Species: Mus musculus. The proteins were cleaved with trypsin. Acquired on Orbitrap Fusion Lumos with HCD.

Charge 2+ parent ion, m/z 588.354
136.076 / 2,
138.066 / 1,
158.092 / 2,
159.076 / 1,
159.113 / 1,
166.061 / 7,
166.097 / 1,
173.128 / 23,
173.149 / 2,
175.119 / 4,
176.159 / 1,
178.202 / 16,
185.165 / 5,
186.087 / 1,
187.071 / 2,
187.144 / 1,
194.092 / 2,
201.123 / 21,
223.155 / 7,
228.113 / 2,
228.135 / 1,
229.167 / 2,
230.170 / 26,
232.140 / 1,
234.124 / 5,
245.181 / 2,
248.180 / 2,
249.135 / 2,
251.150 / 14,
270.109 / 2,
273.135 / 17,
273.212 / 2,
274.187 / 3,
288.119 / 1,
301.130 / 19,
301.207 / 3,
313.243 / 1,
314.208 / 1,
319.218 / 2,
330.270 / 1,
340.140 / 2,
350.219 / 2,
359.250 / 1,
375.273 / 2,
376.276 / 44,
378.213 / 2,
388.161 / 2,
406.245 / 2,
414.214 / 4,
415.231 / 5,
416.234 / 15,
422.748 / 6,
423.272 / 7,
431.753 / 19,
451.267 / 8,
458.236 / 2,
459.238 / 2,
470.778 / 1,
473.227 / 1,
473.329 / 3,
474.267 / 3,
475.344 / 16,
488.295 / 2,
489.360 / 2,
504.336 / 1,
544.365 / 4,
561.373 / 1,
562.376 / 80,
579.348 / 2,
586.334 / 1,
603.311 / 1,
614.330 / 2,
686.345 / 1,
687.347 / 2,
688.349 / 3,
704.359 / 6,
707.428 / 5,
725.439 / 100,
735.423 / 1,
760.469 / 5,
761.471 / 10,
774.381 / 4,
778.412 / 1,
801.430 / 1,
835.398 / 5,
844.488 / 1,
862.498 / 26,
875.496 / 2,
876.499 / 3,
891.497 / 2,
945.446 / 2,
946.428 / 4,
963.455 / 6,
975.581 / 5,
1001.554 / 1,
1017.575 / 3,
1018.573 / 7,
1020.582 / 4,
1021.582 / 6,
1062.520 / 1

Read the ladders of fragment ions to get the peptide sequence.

With a charge of 2+, the precursor at m/z 588.354 amounts to 1174.693 Da as a neutral molecule.

y series read C-terminus first; origin at water plus a proton (19.018):
y1 376.276: +357.258 = K(+229.16)
y2 475.344: +99.068 = V
y3 562.376: +87.032 = S
y4 725.439: +163.063 = Y
y5 862.498: +137.059 = H
y6 975.581: +113.083 = L/I
Last y ion to MH+: 200.12 = perhaps L/I + S, or T + V (order unknown)

b series, reading in from the N-terminus, initial value a proton (1.007):
b2 201.123: +200.116 = perhaps L/I + S, or T + V (order unknown)
b3 314.208: +113.085 = L/I
b4 451.267: +137.059 = H
b5 614.330: +163.063 = Y
Last b -> MH+ - H2O (whole peptide): 543.36 = a stretch that the mass alone does not identify

That gives <gap 200.116>LHYSVK[TMT6plex]; these steps do not settle the rest. Any L could be I.

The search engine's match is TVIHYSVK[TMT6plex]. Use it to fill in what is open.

- TV: calculated 200.116, observed 200.116
Total: 1174.691 Da calculated, 1174.693 Da from the precursor.

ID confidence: very high
Annotated peaks: 136.076 imm Y, 173.128 a2, 201.123 b2, 223.155 int(IH-CO), 230.170 whole tag, 251.150 int(IH), 273.135 int(HY-CO), 301.130 int(HY), 314.208 b3, 350.219 int(VIH), 359.250 y1-NH3, 376.276 y1, 388.161 int(HYS), 414.214 int(IHY), 422.748 y5-H2O^2, 423.272 a4, 431.753 y5^2, 451.267 b4, 475.344 y2, 488.295 y6^2, 544.365 y3-H2O, 562.376 y3, 579.348 precursor-H2O^2, 586.334 a5, 614.330 b5, 707.428 y4-H2O, 725.439 y4, 844.488 y5-H2O, 862.498 y5, 975.581 y6